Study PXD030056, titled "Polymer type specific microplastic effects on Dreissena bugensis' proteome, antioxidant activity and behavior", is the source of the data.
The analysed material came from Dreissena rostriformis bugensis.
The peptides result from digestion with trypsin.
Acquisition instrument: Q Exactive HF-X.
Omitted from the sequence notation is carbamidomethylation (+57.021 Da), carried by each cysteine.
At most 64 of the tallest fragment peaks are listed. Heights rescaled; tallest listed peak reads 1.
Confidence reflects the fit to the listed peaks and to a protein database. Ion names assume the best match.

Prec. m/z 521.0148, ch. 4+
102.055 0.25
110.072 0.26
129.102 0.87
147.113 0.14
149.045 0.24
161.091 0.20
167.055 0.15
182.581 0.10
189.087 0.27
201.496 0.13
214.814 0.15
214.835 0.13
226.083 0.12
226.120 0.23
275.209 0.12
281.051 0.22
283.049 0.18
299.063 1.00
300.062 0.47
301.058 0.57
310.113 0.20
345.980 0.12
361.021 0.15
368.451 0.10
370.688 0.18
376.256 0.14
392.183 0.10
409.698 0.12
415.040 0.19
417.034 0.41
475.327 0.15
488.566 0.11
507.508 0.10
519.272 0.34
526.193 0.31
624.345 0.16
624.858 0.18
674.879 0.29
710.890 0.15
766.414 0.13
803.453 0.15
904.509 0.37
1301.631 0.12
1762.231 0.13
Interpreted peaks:
147.113,y1
275.209,y2
376.256,y3
475.327,y4
803.453,y7
904.509,y8
624.345,y11 2+
674.879,y12 2+
189.087,b2
129.102,y1-H2O
766.414,y14-NH3 2+
161.091,a2
102.055,immonium E
Top candidate: TSNETEATTNKTQAEVTKK, 0.99
Mods: none
Formula: C84H145N25O36
Calculated monoisotopic mass: 2080.0284 Da
Share of listed intensity explained: 32%
Bonds covered: 9 of 18
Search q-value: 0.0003
Source protein: Tektin (DPMN_025236, A0A9D4LQG0)
Residues: 88-106
Precursor neutral mass: 2080.030 Da